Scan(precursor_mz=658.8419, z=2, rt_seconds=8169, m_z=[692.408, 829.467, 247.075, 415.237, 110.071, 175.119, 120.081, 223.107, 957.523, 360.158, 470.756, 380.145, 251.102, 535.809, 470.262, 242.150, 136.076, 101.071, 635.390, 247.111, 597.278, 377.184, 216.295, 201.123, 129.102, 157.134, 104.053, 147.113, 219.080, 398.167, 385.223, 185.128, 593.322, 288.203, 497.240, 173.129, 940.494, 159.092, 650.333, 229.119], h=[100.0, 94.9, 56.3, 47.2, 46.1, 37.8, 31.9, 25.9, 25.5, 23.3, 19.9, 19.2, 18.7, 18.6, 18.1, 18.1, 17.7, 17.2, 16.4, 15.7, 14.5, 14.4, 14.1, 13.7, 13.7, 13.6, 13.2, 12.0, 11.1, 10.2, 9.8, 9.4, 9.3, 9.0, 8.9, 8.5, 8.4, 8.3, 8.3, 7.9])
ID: MDLQHGSLFLR
Reliability: secure
Molecular formula: C58H93N17O16S; Share of listed intensity explained: 75%; Organism: Homo sapiens; Measured neutral mass: 1315.669 Da; Peptide ends: one end was not made by the enzyme
Interpreted peaks:
692.408: y6
829.467: y7
247.075: b2
415.237: y7²⁺
110.071: H immonium
175.119: y1
120.081: F immonium
957.523: y8
360.158: b3
470.756: y8-NH3²⁺
535.809: y9²⁺
470.262: y8-H2O²⁺
242.150: internal LQ
101.071: Q immonium
635.390: y5
201.123: internal SL
104.053: M immonium
219.080: a2
593.322: y10²⁺
288.203: y2
173.129: internal SL-CO
940.494: y8-NH3
650.333: prec-NH3²⁺
229.119: internal DL

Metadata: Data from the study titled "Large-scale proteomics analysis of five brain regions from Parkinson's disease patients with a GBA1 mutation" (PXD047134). Organism: Homo sapiens. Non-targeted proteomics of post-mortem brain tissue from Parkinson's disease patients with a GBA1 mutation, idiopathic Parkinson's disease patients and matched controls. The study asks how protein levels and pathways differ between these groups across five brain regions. Conditions of this sample: material: brain tissue; clinical group: control. Protein digestion was performed with trypsin. Fragmentation was carried out by HCD, with Q Exactive HF as the instrument.